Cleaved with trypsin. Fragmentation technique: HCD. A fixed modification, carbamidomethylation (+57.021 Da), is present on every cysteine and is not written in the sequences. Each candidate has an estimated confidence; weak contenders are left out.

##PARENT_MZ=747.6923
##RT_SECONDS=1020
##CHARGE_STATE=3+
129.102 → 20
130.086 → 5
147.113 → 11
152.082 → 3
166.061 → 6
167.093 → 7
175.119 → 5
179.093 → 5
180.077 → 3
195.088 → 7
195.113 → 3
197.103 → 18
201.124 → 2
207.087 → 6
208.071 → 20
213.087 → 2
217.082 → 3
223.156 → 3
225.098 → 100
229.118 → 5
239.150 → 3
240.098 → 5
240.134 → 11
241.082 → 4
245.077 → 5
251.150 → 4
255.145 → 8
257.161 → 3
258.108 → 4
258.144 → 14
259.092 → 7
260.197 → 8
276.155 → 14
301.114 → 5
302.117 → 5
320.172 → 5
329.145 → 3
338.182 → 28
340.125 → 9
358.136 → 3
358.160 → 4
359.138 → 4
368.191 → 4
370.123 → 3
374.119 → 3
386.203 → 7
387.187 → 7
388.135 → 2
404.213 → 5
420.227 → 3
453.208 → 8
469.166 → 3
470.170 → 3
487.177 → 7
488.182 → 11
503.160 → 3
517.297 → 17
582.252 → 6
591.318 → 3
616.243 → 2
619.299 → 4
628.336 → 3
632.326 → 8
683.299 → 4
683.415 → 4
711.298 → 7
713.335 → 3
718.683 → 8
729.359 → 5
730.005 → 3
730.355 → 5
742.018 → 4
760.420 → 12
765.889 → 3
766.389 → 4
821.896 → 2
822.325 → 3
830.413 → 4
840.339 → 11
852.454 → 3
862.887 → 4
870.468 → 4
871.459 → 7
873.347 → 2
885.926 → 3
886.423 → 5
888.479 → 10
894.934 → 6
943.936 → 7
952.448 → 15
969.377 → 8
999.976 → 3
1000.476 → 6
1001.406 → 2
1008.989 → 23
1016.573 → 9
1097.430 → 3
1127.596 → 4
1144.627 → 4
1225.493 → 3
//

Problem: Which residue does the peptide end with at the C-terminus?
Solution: K (lysine).

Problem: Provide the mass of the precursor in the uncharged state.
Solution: That works out to 2240.055 Da: (m/z − 1.00728) × 3.

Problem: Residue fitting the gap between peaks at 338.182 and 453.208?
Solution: It works out to 115.026, which fits aspartate (D) (residue mass 115.027).

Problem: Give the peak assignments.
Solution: y1 (147.113); y2 (276.155); y3 (404.213); y4 (517.297); y5 (632.326); y6 (760.420); y7 (888.479); y8 (1016.573); y9 (1144.627); y12^2 (765.889); y13^2 (830.413); y14^2 (894.934); y15^2 (952.448); y16^2 (1008.989); y17^3 (718.683); b2 (225.098); b3 (338.182); b4 (453.208); b5 (582.252); b6 (711.298); b7 (840.339); b8 (969.377); b9 (1097.430); b10 (1225.493); b14^2 (862.887); y1-H2O (129.102); y1-NH3 (130.086); y2-H2O (258.144); y3-H2O (386.203); y3-NH3 (387.187); y7-H2O (870.468); y7-NH3 (871.459); y9-NH3 (1127.596); y10-NH3^2 (628.336); y13-NH3^2 (821.896); y14-H2O^2 (885.926); y14-NH3^2 (886.423); y15-NH3^2 (943.936); y16-H2O^2 (999.976); y16-NH3^2 (1000.476); b2-H2O (207.087); b3-H2O (320.172); b7-H2O (822.325); a2 (197.103); a6 (683.299); p-NH3^3 (742.018); int(LD-CO) (201.124); int(DE-CO) (217.082); int(HL-CO) (223.156); int(LD) (229.118); int(EQ-H2O) (240.098); int(EE-H2O) (241.082); int(DE) (245.077); int(HL) (251.150); int(QK) (257.161); int(EQ) (258.108); int(EE) (259.092); int(LDE) (358.160); int(EEE-H2O) (370.123); int(DEE) (374.119); int(EEE) (388.135); int(DEEE) (503.160); y12^2 isotope (766.389)

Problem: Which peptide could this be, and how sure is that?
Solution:
1. SHLDEEEEQQKQKDLQEK	near certain, 99%